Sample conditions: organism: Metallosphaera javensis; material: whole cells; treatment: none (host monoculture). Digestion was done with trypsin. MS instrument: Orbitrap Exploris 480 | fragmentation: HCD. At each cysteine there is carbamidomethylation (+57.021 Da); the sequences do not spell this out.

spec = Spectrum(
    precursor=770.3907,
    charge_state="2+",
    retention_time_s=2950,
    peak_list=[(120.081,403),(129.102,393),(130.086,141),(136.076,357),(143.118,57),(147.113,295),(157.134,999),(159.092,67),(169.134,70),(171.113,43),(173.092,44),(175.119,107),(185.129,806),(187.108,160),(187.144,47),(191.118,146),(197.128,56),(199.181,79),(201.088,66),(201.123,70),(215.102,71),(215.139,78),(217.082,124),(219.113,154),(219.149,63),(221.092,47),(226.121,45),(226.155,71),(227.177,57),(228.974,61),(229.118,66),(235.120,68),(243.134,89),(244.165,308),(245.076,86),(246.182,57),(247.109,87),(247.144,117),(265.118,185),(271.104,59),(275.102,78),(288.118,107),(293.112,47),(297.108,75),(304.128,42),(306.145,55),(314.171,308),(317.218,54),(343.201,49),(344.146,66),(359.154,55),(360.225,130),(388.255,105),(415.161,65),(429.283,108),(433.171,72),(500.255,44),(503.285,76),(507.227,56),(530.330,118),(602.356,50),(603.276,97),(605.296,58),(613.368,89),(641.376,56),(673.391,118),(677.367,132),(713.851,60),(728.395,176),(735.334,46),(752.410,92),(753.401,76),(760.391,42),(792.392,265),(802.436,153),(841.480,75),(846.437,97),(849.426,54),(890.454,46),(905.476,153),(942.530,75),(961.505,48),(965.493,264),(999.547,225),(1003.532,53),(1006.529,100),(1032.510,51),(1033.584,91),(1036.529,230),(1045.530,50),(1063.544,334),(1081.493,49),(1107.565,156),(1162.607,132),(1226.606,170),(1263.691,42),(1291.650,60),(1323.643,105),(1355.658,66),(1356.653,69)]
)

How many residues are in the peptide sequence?
Peptide length = 14 residues.

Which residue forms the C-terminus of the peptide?
Lysine, symbol K.

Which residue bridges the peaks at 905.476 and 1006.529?
The distance between the peaks is 101.053, which fits the residue mass of threonine (T), 101.048.

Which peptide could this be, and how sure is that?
{"ALEYGTIDM[Oxidation]GLNVK": "99%"}

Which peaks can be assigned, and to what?
m/z 157.134: a_2+
m/z 185.129: b_2+
m/z 129.102: y_1-H2O+
m/z 136.076: imm Y
m/z 1063.544: y_10+
m/z 314.171: b_3+
m/z 147.113: y_1+
m/z 792.392: y_7+
m/z 999.547: y_10-CH4SO+
m/z 728.395: y_7-CH4SO+
m/z 1226.606: y_11+
m/z 905.476: y_8+
m/z 130.086: y_1-NH3+
m/z 677.367: y_6+
m/z 1162.607: y_11-CH4SO+
m/z 360.225: y_3+
m/z 530.330: y_5+
m/z 1006.529: y_9+
m/z 613.368: y_6-CH4SO+
m/z 841.480: y_8-CH4SO+
m/z 942.530: y_9-CH4SO+
m/z 1356.653: y_12+ isotope
m/z 1355.658: y_12+
m/z 1291.650: y_12-CH4SO+
m/z 605.296: y_11-NH3++
m/z 246.182: y_2+
m/z 1045.530: y_10-H2O+
m/z 343.201: y_3-NH3+

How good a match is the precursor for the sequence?
The m/z should be 770.3898 in theory, so the error is +1.2 ppm.